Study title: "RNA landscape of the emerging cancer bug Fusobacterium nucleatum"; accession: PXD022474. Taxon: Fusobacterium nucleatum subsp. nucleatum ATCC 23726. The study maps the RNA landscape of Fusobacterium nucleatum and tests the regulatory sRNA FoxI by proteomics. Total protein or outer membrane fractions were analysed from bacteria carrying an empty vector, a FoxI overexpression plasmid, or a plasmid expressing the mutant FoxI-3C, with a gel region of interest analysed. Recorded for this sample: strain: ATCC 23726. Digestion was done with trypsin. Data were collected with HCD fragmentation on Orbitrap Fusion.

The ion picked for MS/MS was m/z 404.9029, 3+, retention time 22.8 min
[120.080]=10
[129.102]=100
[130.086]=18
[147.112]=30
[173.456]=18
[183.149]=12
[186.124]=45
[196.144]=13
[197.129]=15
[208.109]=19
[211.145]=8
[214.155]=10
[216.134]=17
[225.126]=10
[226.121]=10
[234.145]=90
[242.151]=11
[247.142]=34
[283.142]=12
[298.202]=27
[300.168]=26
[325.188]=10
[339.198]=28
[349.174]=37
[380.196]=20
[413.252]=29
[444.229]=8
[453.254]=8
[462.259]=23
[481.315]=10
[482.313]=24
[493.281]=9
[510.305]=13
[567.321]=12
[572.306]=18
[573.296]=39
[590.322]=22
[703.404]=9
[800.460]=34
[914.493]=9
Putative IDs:
1) IGKNPLQIDSK [0.99]
Modified residues: none
Elemental formula: C53H93N15O17
Mass error: -0.4 ppm
Explained intensity: 76%
Bonds covered: 8 of 10
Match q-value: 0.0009
Neutral mass: 1211.687 Da
Ion assignments:
[120.080]=10 <none>
[129.102]=100 <y1-18>
[130.086]=18 <y1-17>
[147.112]=30 <y1>
[173.456]=18 <none>
[183.149]=12 <PL-28 internal>
[186.124]=45 <GK internal>
[196.144]=13 <none>
[197.129]=15 <none>
[208.109]=19 <none>
[211.145]=8 <PL internal>
[214.155]=10 <LQ-28 internal>
[216.134]=17 <y2-18>
[225.126]=10 <none>
[226.121]=10 <none>
[234.145]=90 <y2>
[242.151]=11 <LQ internal>
[247.142]=34 <b5-17^2>
[283.142]=12 <none>
[298.202]=27 <none>
[300.168]=26 <GKN internal>
[325.188]=10 <NPL internal>
[339.198]=28 <none>
[349.174]=37 <y3>
[380.196]=20 <none>
[413.252]=29 <b4>
[444.229]=8 <none>
[453.254]=8 <none>
[462.259]=23 <y4>
[481.315]=10 <none>
[482.313]=24 <a5>
[493.281]=9 <b5-17>
[510.305]=13 <b5>
[567.321]=12 <none>
[572.306]=18 <y5-18>
[573.296]=39 <y5-17>
[590.322]=22 <y5>
[703.404]=9 <y6>
[800.460]=34 <y7>
[914.493]=9 <y8>